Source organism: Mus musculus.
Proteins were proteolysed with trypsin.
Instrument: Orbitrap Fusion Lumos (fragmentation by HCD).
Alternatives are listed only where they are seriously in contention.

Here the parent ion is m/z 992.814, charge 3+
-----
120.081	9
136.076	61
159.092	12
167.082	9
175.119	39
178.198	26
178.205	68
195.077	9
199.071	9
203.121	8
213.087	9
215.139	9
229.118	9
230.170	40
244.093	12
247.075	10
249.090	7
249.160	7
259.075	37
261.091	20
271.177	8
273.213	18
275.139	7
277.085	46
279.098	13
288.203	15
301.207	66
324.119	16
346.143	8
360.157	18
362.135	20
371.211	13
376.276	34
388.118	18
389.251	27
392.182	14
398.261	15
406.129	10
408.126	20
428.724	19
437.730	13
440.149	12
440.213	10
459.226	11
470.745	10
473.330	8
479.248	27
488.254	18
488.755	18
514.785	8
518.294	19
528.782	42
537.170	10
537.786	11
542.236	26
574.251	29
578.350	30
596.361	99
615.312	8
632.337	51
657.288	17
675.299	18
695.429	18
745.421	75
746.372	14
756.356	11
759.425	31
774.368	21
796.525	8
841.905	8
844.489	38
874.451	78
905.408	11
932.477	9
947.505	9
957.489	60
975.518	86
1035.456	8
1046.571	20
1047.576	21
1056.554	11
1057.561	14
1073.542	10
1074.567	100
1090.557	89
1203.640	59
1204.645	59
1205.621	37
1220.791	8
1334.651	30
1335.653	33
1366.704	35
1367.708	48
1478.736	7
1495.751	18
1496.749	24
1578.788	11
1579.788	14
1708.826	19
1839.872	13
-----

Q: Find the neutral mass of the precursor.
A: 2975.420 Da = 3 × (m/z − 1.00728).

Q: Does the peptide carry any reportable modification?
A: Yes, the peptide carries a TMT 6/10/11-plex tag on the N-terminus and oxidation on M11.

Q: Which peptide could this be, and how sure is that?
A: [TMT6plex]-APPTYDTVMEM[Oxidation]EYLDMVLNETLR (confidence 98%)

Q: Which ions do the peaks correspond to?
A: 136.076: imm Y; 175.119: y1; 215.139: internal TL; 229.118: internal LD; 230.170: whole tag; 244.093: internal NE; 247.075: internal DM; 249.090: internal EM[Oxidation]-28; 259.075: internal EM[Oxidation]-18; 261.091: internal ME; 271.177: y2-17; 273.213: a1; 277.085: internal EM[Oxidation]; 279.098: internal YD; 288.203: y2; 301.207: b1; 346.143: internal DMV; 360.157: internal VME; 388.118: internal EM[Oxidation]E-18; 389.251: y3; 392.182: internal YLD; 398.261: b2; 406.129: internal EM[Oxidation]E; 408.126: internal MEM[Oxidation]; 440.149: internal M[Oxidation]EY; 459.226: internal PPTY; 518.294: y4; 537.170: internal MEM[Oxidation]E; 574.251: internal PPTYD; 578.350: b4-18; 596.361: b4; 615.312: y5-17; 632.337: y5; 675.299: internal PPTYDT; 745.421: y6; 759.425: b5; 844.489: y7; 874.451: b6; 957.489: b7-18; 1046.571: a8; 1047.576: a8 iso1; 1056.554: b8-18; 1057.561: b8-18 iso1; 1074.567: b8; 1090.557: y9; 1203.640: y10; 1204.645: y10 iso1; 1334.651: b10; 1335.653: b10 iso1; 1366.704: y11; 1367.708: y11 iso1; 1495.751: y12; 1496.749: y12 iso1; 1578.788: y13-64; 1579.788: y13-64 iso1